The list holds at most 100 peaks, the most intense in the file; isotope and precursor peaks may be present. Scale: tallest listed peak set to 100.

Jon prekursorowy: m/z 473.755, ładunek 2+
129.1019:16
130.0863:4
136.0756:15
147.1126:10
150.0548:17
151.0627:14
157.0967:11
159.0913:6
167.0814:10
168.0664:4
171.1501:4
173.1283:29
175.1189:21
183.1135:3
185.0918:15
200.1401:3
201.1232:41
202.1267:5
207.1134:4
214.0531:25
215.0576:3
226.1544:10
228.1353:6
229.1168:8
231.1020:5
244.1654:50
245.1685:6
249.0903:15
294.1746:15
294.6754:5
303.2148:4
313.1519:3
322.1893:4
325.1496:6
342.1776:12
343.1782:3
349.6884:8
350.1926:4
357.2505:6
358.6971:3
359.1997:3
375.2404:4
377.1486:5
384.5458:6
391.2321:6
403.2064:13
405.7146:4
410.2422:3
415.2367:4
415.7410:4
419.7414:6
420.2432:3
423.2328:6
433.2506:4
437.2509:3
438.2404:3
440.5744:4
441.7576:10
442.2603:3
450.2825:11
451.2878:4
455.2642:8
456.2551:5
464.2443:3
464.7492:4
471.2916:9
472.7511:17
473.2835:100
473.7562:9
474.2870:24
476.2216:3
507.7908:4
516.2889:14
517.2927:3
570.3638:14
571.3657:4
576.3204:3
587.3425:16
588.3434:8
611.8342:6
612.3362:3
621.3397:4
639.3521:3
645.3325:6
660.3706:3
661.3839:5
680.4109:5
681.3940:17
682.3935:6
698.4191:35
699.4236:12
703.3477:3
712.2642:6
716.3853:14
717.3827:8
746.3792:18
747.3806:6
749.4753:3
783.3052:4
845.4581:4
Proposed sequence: TM[Oxidation]QVNLPK
Certainty: 0.99
Lower-ranked matches: none found
PTMs: oxidation on M2; Molecular formula: C40H71N11O13S; Calculated mass: 945.4954 Da; Intensity explained: 32%
What each peak is:
y2 244.1654
y6 698.4191
y6-NH3 681.3940
y1-H2O 129.1019
b2 249.0903
b2-CH4SO 185.0918
y5 570.3638
y6 M+1 699.4236
internal QVN 342.1776
y1 147.1126
parent-CH4SO 2+ 441.7576
y2-H2O 226.1544
y4 471.2916
parent 2+ 473.7562
internal QVNL 455.2642
y6-NH3 M+1 682.3935
y3 357.2505
y7 2+ 423.2328
y7-CH4SO 2+ 391.2321
y2 M+1 245.1685
b3 377.1486
y1-NH3 130.0863
y5 M+1 571.3657
y7 845.4581
parent-H2O 2+ 464.7492
parent-CH4SO 2+ M+1 442.2603
b6 703.3477
b6-CH4SO 639.3521
b4 476.2216
internal QVN M+1 343.1782
b3-CH4SO 313.1519
Probably mixed in: SITEIGGNR/2 at m/z 473.75, with y1 175.1189, b2 201.1232, y4 403.2064, y5 516.2889, y6 645.3325, y7 746.3792

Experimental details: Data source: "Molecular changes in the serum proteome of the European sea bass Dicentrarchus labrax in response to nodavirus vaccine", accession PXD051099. The sample under study is from Dicentrarchus labrax. The sample: material: blood serum. The peptides come from proteins digested with trypsin. Which instrument? Orbitrap Exploris 480.